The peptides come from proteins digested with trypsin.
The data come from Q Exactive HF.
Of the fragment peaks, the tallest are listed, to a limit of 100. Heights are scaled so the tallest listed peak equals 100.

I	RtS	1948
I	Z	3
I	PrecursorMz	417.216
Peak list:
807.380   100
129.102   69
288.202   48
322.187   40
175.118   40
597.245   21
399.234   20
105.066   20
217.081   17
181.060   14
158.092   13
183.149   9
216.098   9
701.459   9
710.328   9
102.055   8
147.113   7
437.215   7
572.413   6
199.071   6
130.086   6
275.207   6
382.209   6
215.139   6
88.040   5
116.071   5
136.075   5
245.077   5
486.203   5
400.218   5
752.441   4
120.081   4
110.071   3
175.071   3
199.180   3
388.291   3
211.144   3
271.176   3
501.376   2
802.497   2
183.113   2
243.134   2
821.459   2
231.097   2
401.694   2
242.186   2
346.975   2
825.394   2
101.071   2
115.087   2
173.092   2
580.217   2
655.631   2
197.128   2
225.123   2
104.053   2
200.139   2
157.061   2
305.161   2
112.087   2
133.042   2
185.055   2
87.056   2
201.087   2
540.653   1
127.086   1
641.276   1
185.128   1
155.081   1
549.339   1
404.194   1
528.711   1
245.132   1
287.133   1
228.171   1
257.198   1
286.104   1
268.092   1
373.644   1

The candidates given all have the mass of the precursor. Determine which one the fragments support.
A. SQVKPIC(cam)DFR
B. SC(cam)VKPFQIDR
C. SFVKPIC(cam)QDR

Choice A (SQVKPIC(cam)DFR). b and y ions matched in the spectrum: 8 for A, 1 for B and 1 for C.

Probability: 0.99
Peak annotations: 88.040 imm(D), 101.071 imm(Q), 112.087 imm(R-NH3), 120.081 imm(F), 133.042 imm(C(cam)), 158.092 y1-NH3, 175.118 y1, 183.149 int(PI-CO), 199.071 b2-NH3, 211.144 int(PI), 216.098 b2, 228.171 int(VK), 305.161 y2-NH3, 322.187 y2, 404.194 y6++, 437.215 y3, 486.203 int(PIC(cam)D), 580.217 y4-NH3, 597.245 y4, 710.328 y5, 807.380 y6
Probable second peptide in the scan: DEDSTEALLKK, 3+, precursor 416.88. Ions: 147.113 y1, 245.077 b2, 275.207 y2, 388.291 y3, 501.376 y4, 572.413 y5, 701.459 y6, 802.497 y7